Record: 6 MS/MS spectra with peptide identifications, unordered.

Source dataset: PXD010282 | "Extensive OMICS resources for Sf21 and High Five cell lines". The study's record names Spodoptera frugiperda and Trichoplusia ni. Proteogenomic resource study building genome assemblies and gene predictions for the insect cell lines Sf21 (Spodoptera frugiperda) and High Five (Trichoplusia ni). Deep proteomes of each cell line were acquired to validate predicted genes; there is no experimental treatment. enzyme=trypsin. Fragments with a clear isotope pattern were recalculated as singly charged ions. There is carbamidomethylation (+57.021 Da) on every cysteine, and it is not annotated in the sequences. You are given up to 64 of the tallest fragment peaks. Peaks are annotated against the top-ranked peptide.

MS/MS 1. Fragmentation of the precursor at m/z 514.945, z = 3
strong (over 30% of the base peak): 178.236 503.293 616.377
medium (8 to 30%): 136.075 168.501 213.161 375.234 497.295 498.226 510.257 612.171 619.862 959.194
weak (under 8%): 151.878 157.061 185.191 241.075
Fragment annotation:
| m/z | ion |
|---|---|
| 375.234 | y3 |
| 503.293 | y4 |
| 616.377 | y5 |
| 619.862 | y11++ |
| 157.061 | b2-H2O |
| 510.257 | PPLSD internal |
Candidate sequences:
1. SSEPPLSDLLQSLR at M+1 (prob. 0.90)

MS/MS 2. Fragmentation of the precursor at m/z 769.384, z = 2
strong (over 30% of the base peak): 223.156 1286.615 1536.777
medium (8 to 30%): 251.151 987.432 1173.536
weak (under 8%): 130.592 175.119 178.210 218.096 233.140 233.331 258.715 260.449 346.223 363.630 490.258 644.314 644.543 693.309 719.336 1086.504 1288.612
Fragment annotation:
| m/z | ion |
|---|---|
| 175.119 | y1 |
| 490.258 | y4 |
| 719.336 | y7 |
| 987.432 | y9 |
| 1086.504 | y10 |
| 1173.536 | y11 |
| 1286.615 | y12 |
| 251.151 | b2 |
| 233.140 | b2-H2O |
| 346.223 | b3-H2O |
| 223.156 | a2 |
Candidate sequences:
1. HIISVHMGGDSVER at M+1 (prob. 0.99)

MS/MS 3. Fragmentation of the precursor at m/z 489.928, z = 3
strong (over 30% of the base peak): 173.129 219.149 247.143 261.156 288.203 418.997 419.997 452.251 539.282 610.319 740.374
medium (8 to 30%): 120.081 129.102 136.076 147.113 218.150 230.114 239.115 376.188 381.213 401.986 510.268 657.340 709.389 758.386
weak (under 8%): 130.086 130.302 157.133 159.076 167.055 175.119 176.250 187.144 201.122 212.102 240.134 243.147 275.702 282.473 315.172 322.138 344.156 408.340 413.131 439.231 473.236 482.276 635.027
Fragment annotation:
| m/z | ion |
|---|---|
| 147.113 | y1 |
| 218.150 | y2 |
| 381.213 | y3 |
| 452.251 | y4 |
| 539.282 | y5 |
| 610.319 | y6 |
| 709.389 | y7 |
| 201.122 | b2 |
| 439.231 | b4 |
| 510.268 | b5 |
| 657.340 | b6 |
| 758.386 | b7 |
| 129.102 | y1-H2O |
| 130.086 | y1-NH3 |
| 740.374 | b7-H2O |
| 173.129 | a2 |
| 482.276 | a5 |
| 159.076 | AS internal |
| 212.102 | ASA-H2O internal |
| 230.114 | ASA internal |
| 239.115 | TH internal |
| 322.138 | SAY internal |
| 120.081 | imm(F) |
| 136.076 | imm(Y) |
Candidate sequences:
1. SLTHAFTVASAYAK at M+1 (prob. 0.99)

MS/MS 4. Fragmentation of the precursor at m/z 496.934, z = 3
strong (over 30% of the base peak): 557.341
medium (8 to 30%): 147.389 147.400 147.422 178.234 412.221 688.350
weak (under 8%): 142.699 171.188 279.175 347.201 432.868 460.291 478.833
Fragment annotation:
| m/z | ion |
|---|---|
| 347.201 | y3 |
| 460.291 | y4 |
| 557.341 | y5 |
| 279.175 | y5++ |
| 412.221 | b4 |
Candidate sequences:
1. PSQVFELMPLTAR (prob. 0.90)

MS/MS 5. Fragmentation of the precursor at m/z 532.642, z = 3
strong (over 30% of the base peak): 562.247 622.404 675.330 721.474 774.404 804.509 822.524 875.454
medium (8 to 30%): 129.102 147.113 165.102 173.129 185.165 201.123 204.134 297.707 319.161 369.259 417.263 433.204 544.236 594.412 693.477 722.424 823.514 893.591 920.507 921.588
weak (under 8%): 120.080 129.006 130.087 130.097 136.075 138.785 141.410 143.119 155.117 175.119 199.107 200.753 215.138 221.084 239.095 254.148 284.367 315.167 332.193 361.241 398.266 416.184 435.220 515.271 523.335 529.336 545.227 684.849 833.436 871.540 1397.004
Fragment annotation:
| m/z | ion |
|---|---|
| 147.113 | y1 |
| 204.134 | y2 |
| 319.161 | y3 |
| 433.204 | y4 |
| 562.247 | y5 |
| 675.330 | y6 |
| 774.404 | y7 |
| 875.454 | y8 |
| 369.259 | b3 |
| 523.335 | b5 |
| 622.404 | b6 |
| 721.474 | b7 |
| 361.241 | b7++ |
| 822.524 | b8 |
| 921.588 | b9 |
| 129.102 | y1-H2O |
| 130.087 | y1-NH3 |
| 544.236 | y5-H2O |
| 804.509 | b8-H2O |
| 185.165 | a2 |
| 594.412 | a6 |
| 693.477 | a7 |
| 893.591 | a9 |
| 173.129 | VT-CO internal |
| 201.123 | VT internal |
| 254.148 | PGV internal |
Candidate sequences:
1. VLRPGVVTVIENDGK (prob. 0.99)

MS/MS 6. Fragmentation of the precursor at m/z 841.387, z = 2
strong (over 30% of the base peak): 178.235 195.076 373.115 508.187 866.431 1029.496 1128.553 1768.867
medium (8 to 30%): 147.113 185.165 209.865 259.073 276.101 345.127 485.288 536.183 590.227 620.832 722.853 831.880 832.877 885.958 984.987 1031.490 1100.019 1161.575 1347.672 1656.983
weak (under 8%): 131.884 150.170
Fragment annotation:
| m/z | ion |
|---|---|
| 147.113 | y1 |
| 866.431 | y8 |
| 1029.496 | y9 |
| 1128.553 | y10 |
| 276.101 | b2 |
| 259.073 | b2-NH3 |
| 373.115 | b3-NH3 |
| 536.183 | b4-NH3 |
| 831.880 | p-H2O++ |
Candidate sequences:
1. QM(+15.99)NYVYSMDSTVVK at M+1 (prob. 0.90)